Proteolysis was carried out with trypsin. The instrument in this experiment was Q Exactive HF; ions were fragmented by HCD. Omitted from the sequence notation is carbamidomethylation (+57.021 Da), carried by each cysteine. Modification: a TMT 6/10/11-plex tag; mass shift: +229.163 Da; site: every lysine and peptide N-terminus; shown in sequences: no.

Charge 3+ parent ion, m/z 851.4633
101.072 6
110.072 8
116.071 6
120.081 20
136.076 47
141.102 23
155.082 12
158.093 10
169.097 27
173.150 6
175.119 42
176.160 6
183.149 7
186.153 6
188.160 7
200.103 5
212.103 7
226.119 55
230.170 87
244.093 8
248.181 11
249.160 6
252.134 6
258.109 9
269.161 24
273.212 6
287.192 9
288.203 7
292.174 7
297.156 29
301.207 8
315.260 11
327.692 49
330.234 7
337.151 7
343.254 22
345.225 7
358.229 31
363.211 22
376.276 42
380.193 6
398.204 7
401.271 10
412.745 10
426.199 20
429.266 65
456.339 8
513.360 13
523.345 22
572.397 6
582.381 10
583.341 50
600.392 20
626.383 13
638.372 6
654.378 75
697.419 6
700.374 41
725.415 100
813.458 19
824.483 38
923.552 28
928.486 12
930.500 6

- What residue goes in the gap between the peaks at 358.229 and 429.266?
  A residue mass of 71.037, that of alanine (A), matches the observed gap of 71.037.

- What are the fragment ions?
  m/z 175.12: y1
m/z 288.20: y2
m/z 700.37: y6
m/z 813.46: y7
m/z 928.49: y8
m/z 287.19: b1
m/z 358.23: b2
m/z 429.27: b3
m/z 583.34: b5
m/z 654.38: b6
m/z 725.42: b7
m/z 824.48: b8
m/z 923.55: b9
m/z 158.09: y1-NH3
m/z 330.23: a2
m/z 401.27: a3
m/z 626.38: a6
m/z 697.42: a7
m/z 141.10: int(AP-CO)
m/z 155.08: int(PG)
m/z 169.10: int(AP)
m/z 200.10: int(GAA)
m/z 212.10: int(PN)
m/z 226.12: int(APG)
m/z 258.11: int(GAE)
m/z 297.16: int(AAPG)
m/z 426.20: int(PAGAE)
m/z 136.08: imm(Y)
m/z 230.17: intact tag

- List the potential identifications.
  GAAPGAAVVPAGAEYIDLPNSNIR (99%)